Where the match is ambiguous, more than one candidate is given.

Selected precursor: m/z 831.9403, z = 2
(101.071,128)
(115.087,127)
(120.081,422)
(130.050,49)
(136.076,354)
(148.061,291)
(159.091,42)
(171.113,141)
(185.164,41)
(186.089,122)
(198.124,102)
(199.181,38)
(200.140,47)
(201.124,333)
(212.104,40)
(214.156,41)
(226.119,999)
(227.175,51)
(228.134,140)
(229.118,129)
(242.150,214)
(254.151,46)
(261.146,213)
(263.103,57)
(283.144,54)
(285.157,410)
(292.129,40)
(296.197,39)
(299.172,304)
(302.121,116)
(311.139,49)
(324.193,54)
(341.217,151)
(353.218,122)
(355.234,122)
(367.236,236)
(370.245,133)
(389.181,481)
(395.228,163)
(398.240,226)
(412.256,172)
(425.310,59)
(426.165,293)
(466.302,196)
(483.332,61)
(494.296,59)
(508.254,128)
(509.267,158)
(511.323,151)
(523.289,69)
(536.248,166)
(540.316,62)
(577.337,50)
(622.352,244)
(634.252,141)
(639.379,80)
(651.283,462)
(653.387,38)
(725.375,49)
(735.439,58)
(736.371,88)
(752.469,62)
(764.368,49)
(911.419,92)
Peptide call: VANLLQIPQYFDLE
Assignment confidence: 0.99
Not ruled out: none
PTMs: none | Molecular formula: C78H119N17O23 | Calculated mass: 1661.8665 Da | Error: -0.3 ppm | Bonds covered: 8 of 13 | From protein: Cohesin subunit SA-1 (Stag1, Q9D3E6) | Residues: 589-602 | Taxon: Mus musculus | Observed mass: 1661.866 Da | Peptide ends: one end was not made by the enzyme | Stretches of unproven order: V1-A2, P8-D12
Fragment annotation: internal PQY at 389.181, internal PQYFD at 651.283, imm F at 120.081, b3 at 285.157, imm Y at 136.076, internal ANL at 299.172, internal YFD at 426.165, y1 at 148.061, b6-NH3 at 622.352, b4 at 398.240, y2 at 261.146, internal ANLL at 412.256, internal PQYF at 536.248, b5 at 511.323, internal NLL at 341.217, b2 at 171.113, a4 at 370.245, imm Q at 101.071, internal LLQ at 355.234, y7 at 911.419, b6 at 639.379, b7 at 752.469, a5 at 483.332, b5-NH3 at 494.296, b7-NH3 at 735.439, y1-H2O at 130.050

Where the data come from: The sample under study is from Mus musculus. The study asks whether obesity and type 2 diabetes-like metabolic conditions increase glycation, glycoxidation and carbonylation of proteins in antigen presenting cells. Dendritic cells were isolated from leptin-deficient Ob/Ob mice and age-matched C57BL/6 controls in biological triplicates, and label-free bottom-up proteomics mapped redox-mediated post-translational modifications. Enzyme: trypsin. The mass spectrometer was Q Exactive HF.